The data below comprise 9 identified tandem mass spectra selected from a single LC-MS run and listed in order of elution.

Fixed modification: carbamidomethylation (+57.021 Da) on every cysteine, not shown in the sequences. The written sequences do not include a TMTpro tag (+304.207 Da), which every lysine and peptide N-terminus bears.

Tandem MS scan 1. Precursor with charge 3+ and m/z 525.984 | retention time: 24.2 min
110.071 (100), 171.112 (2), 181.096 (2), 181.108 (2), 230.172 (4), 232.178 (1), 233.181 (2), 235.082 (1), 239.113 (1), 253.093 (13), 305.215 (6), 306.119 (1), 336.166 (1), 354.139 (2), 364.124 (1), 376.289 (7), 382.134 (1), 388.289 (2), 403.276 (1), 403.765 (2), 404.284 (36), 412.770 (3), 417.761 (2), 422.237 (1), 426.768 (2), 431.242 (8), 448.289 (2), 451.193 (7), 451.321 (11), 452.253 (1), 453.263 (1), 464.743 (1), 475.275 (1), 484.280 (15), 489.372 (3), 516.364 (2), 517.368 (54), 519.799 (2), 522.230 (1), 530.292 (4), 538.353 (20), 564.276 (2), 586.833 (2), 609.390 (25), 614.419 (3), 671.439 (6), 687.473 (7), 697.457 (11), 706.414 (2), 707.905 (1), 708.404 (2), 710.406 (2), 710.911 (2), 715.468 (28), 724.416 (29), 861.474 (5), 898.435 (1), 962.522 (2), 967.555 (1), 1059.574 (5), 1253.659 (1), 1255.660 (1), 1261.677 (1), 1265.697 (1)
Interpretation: VLPTHDASK
Confidence: confident, 99%
Competing matches: n/a
Fragment annotation:
110.071  immonium H
239.113  internal TH
253.093  internal HD
305.215  whole tag
336.166  internal PTH
354.139  internal THD
376.289  a1
404.284  b1
417.761  b5-H2O²⁺
422.237  y5-H2O²⁺
426.768  b5²⁺
431.242  y5²⁺
451.193  internal PTHD
451.321  y1
475.275  b6-H2O²⁺
484.280  b6²⁺
489.372  a2
517.368  b2
519.799  b7²⁺
522.230  internal PTHDA
530.292  y7²⁺
538.353  y2
586.833  y8²⁺
609.390  y3
614.419  b3
687.473  a4
697.457  b4-H2O
715.468  b4
724.416  y4
861.474  y5
962.522  y6
967.555  b6
1059.574  y7

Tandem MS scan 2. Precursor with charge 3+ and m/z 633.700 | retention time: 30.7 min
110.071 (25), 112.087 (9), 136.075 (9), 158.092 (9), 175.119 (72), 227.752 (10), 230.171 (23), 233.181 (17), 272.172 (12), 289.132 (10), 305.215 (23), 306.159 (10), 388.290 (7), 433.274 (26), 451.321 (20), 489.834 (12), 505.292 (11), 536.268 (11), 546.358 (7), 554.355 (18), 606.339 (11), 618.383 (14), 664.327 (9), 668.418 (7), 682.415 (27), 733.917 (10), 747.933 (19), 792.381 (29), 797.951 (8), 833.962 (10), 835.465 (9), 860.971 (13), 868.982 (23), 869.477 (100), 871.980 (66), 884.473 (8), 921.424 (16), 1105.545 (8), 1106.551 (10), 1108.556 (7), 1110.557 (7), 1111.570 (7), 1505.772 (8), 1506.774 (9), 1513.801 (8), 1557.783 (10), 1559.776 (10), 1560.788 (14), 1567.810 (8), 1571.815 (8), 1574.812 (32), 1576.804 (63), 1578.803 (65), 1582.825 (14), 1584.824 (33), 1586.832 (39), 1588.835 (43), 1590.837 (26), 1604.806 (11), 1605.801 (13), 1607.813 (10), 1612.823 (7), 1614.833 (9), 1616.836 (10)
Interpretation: QLKEQQMVMR
Confidence: confident, 99%
Competing matches: n/a
Fragment annotation:
112.087  immonium R-NH3
158.092  y1-NH3
175.119  y1
289.132  y2-NH3
305.215  whole tag
306.159  y2
433.274  b1
489.834  b3²⁺
536.268  y4
546.358  b2
554.355  b4²⁺
618.383  b5²⁺
664.327  y5
682.415  b6²⁺
733.917  y9²⁺
747.933  b7²⁺
792.381  y6
921.424  y7

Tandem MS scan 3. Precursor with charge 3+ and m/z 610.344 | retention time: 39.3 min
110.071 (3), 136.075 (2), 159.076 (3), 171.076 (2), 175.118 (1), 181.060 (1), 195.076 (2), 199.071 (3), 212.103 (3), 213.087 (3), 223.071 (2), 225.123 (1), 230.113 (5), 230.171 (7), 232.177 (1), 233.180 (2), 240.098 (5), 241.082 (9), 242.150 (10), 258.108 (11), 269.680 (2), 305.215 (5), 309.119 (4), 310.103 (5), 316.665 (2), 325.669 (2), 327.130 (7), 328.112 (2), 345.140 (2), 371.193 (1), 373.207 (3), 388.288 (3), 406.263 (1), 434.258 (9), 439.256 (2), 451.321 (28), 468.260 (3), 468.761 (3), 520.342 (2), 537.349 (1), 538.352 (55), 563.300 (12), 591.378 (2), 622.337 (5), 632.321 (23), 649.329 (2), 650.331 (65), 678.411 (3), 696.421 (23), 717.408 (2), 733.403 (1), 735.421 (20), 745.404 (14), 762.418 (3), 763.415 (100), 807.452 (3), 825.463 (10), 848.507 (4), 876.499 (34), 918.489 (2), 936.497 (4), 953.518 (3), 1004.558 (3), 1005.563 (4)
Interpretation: EESLIQESASK
Confidence: confident, 99%
Competing matches: n/a
Fragment annotation:
159.076  internal SA
230.113  internal QE-CO
240.098  internal QE-H2O
242.150  internal IQ
258.108  internal QE
269.680  y2²⁺
305.215  whole tag
327.130  internal QES-H2O
345.140  internal QES
371.193  internal IQE
406.263  a1
434.258  b1
451.321  y1
468.260  y6-H2O²⁺
468.761  y6-H2O²⁺+i
520.342  y2-H2O
538.352  y2
563.300  b2
591.378  y3-H2O
622.337  a3
632.321  b3-H2O
650.331  b3
678.411  y4-H2O
696.421  y4
735.421  a4
745.404  b4-H2O
763.415  b4
807.452  y5-H2O
825.463  y5
848.507  a5
876.499  b5
936.497  y6-NH3
953.518  y6
1004.558  b6
1005.563  b6+i

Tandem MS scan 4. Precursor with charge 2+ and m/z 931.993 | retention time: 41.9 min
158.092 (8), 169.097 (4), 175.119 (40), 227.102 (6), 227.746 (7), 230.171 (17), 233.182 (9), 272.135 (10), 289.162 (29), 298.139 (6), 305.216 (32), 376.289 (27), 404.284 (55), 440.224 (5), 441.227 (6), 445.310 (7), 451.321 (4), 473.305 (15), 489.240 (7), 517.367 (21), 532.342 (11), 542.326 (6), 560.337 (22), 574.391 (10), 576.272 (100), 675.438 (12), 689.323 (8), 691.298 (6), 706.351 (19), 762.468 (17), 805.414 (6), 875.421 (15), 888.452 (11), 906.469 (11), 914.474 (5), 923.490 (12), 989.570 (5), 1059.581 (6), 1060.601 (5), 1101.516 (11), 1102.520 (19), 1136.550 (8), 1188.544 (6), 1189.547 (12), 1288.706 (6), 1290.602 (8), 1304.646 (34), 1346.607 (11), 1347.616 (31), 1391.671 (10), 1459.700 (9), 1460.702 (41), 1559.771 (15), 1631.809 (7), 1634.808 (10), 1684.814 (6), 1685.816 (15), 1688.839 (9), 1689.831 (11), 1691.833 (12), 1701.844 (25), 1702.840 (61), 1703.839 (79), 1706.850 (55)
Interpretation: VLGTSPEAIDSAENR
Confidence: confident, 99%
Competing matches: n/a
Fragment annotation:
158.092  y1-NH3
175.119  y1
272.135  y2-NH3
289.162  y2
298.139  internal PEA
305.216  whole tag
376.289  a1
404.284  b1
489.240  y4
517.367  b2
574.391  b3
576.272  y5
675.438  b4
691.298  y6
762.468  b5
875.421  y8
923.490  p-NH3²⁺
1101.516  y10
1188.544  y11
1346.607  y13
1459.700  y14

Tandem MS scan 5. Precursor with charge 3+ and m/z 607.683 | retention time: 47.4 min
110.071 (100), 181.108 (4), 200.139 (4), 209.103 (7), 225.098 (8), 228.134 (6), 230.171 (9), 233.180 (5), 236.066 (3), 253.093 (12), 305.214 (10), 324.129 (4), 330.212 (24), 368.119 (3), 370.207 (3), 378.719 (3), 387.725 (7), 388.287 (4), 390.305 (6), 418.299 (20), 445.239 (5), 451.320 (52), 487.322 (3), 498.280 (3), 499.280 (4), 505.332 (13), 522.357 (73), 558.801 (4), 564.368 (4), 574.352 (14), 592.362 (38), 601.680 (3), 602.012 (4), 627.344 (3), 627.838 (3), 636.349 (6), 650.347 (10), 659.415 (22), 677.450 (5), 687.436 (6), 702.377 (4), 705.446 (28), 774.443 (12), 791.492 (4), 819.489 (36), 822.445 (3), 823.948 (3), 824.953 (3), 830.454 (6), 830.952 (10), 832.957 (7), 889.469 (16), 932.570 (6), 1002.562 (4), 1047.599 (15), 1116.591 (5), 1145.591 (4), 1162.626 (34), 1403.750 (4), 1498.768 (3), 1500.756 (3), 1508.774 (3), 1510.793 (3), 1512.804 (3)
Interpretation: LSSLNLDDHAK
Confidence: confident, 99%
Competing matches: n/a
Fragment annotation:
110.071  immonium H
181.108  internal HA-CO
200.139  internal LN-CO
209.103  internal HA
225.098  internal DH-CO
228.134  internal LN
253.093  internal DH
305.214  whole tag
324.129  internal DHA
330.212  y3²⁺
368.119  internal DDH
378.719  y4-H2O²⁺
387.725  y4²⁺
390.305  a1
418.299  b1
445.239  y5²⁺
451.320  y1
487.322  b2-H2O
505.332  b2
522.357  y2
558.801  y7²⁺
564.368  a3
574.352  b3-H2O
592.362  b3
601.680  p-H2O³⁺
602.012  p-NH3³⁺
650.347  b9²⁺
659.415  y3
677.450  a4
687.436  b4-H2O
702.377  y10²⁺
705.446  b4
774.443  y4
791.492  a5
819.489  b5
889.469  y5
932.570  b6
1002.562  y6
1047.599  b7
1116.591  y7
1145.591  b8-NH3
1162.626  b8
1403.750  y10

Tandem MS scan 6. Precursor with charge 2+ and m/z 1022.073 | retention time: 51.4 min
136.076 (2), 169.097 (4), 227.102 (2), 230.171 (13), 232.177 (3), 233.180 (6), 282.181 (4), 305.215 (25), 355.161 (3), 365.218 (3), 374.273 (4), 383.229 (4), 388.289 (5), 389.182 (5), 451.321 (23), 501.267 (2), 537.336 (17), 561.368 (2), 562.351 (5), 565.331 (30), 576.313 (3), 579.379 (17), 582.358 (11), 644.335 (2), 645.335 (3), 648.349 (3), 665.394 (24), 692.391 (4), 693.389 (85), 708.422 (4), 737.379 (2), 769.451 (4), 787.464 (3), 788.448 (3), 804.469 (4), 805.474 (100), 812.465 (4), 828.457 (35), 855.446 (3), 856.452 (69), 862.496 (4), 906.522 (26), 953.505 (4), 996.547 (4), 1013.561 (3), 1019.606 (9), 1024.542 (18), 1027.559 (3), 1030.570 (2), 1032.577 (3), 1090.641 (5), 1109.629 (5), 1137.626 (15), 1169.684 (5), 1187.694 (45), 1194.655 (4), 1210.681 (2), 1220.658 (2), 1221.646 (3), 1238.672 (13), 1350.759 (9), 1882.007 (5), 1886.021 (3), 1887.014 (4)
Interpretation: PYQYPALTPEQK
Confidence: confident, 99%
Competing matches: n/a
Fragment annotation:
136.076  immonium Y
169.097  internal PA
227.102  internal PE
282.181  internal PAL
305.215  whole tag
355.161  internal PEQ
374.273  a1
383.229  internal PALT
389.182  internal QYP
451.321  y1
537.336  a2
561.368  y2-H2O
562.351  y2-NH3
565.331  b2
579.379  y2
665.394  a3
693.389  b3
708.422  y3
787.464  y4-H2O
788.448  y4-NH3
805.474  y4
828.457  a4
856.452  b4
906.522  y5
953.505  b5
996.547  a6
1013.561  p-NH3²⁺
1019.606  y6
1024.542  b6
1090.641  y7
1109.629  a7
1137.626  b7
1169.684  y8-H2O
1187.694  y8
1210.681  a8
1220.658  b8-H2O
1221.646  b8-NH3
1238.672  b8
1350.759  y9

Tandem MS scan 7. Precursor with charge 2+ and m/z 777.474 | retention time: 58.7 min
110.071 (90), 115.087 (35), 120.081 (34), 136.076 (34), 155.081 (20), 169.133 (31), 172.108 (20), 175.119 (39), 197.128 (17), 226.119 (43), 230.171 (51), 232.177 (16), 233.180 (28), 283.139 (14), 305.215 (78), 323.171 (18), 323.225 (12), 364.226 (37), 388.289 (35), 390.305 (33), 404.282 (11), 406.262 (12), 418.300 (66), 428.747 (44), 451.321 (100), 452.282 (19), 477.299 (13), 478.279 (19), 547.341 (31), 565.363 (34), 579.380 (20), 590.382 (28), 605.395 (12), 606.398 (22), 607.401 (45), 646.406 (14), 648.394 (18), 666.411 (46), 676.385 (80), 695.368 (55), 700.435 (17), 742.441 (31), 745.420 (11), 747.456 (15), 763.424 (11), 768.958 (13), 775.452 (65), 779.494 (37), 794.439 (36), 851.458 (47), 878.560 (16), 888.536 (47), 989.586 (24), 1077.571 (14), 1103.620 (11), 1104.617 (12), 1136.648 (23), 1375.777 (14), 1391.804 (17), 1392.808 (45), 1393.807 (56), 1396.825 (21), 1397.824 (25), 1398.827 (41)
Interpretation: LEEVLTNK
Confidence: confident, 99%
Competing matches: n/a
Fragment annotation:
305.215  whole tag
390.305  a1
418.300  b1
451.321  y1
547.341  b2
565.363  y2
648.394  a3
666.411  y3
676.385  b3
747.456  a4
768.958  p-NH3²⁺
775.452  b4
779.494  y4
878.560  y5
888.536  b5
989.586  b6
1103.620  b7
1104.617  b7+i
1136.648  y7

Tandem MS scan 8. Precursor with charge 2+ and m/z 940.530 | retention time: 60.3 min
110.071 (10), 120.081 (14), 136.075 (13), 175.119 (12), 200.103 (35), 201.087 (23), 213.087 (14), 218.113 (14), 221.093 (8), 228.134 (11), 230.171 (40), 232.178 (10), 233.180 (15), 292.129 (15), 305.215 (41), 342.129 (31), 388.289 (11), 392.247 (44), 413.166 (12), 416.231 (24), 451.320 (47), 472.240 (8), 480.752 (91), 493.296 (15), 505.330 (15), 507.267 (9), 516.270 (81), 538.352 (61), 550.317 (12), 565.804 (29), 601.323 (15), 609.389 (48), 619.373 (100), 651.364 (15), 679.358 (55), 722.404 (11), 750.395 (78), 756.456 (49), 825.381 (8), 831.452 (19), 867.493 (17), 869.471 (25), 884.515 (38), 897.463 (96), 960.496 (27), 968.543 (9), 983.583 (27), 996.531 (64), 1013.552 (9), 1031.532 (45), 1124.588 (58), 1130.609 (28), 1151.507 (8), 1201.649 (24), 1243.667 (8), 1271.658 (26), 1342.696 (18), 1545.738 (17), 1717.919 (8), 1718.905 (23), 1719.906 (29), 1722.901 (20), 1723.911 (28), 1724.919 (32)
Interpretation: STGEAFVQFASK
Confidence: fairly confident, 90%
Competing matches: n/a
Fragment annotation:
120.081  immonium F
201.087  internal EA
228.134  internal VQ
305.215  whole tag
392.247  b1
451.320  y1
493.296  b2
538.352  y2
550.317  b3
609.389  y3
651.364  a4
679.358  b4
722.404  a5
750.395  b5
756.456  y4
867.493  y5-NH3
869.471  a6
884.515  y5
897.463  b6
968.543  a7
983.583  y6
996.531  b7
1124.588  b8
1243.667  a9
1271.658  b9
1342.696  b10

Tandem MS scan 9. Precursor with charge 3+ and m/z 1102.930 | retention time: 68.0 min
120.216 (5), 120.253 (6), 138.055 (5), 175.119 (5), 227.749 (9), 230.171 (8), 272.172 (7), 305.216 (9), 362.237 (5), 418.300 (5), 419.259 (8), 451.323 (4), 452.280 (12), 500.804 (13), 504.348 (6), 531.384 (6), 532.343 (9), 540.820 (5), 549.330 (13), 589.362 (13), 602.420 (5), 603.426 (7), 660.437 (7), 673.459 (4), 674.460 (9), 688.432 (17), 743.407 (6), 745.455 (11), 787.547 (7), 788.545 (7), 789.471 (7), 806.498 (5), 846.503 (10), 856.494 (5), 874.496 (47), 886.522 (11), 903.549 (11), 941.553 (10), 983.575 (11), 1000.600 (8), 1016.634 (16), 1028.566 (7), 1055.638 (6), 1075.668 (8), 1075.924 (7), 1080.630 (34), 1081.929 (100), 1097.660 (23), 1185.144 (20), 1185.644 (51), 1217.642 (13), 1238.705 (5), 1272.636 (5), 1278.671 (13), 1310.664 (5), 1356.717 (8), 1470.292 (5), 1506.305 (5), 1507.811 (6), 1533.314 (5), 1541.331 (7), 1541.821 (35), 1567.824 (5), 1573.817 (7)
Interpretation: GGLGVGEPGPLGGGGSGGPQM(ox)GLPPPPPALRPR
Confidence: fairly confident, 90%
Competing matches: n/a
Fragment annotation:
175.119  y1
272.172  y2
305.216  whole tag
362.237  b1
419.259  b2
452.280  y8²⁺
500.804  y9²⁺
504.348  a3
532.343  b3
540.820  y10-NH3²⁺
549.330  y10²⁺
589.362  b4
660.437  a5
688.432  b5
745.455  b6
789.471  y7-NH3
806.498  y7
846.503  a7
856.494  b7-H2O
874.496  b7
886.522  y8-NH3
903.549  y8
983.575  y9-NH3
1000.600  y9
1028.566  b9
1080.630  y10-NH3
1097.660  y10
1238.705  b11

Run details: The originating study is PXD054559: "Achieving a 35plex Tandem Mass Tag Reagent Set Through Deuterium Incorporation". Sampled organism(s): Homo sapiens. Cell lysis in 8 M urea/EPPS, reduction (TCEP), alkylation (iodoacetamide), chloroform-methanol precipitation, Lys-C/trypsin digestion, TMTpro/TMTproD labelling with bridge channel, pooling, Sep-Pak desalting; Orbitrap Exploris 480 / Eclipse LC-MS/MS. Sample conditions: material: cells. Proteolysis was carried out with trypsin. Fragmentation = HCD.